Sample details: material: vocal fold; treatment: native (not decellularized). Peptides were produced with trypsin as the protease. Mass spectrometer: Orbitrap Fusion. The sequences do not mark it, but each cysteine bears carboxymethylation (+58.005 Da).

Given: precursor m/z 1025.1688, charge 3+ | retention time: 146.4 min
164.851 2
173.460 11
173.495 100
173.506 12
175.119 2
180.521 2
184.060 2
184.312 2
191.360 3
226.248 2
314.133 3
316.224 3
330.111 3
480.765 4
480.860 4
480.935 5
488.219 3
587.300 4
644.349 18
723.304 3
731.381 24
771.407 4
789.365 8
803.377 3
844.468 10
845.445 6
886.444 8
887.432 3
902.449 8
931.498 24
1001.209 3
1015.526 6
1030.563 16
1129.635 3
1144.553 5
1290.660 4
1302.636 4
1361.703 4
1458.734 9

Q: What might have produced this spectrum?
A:
  MGVEAVMALLEGTPDTPACVVSLSGNQAVR (99%)

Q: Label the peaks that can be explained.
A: {"175.119": "y1", "644.349": "y6", "731.381": "y7", "844.468": "y8", "931.498": "y9", "1030.563": "y10", "1129.635": "y11", "1290.660": "y12", "1361.703": "y13", "1458.734": "y14", "886.444": "y17++", "488.219": "b5", "789.365": "b8", "902.449": "b9", "1015.526": "b10", "1302.636": "b13", "314.133": "internal TPD", "330.111": "internal PAC"}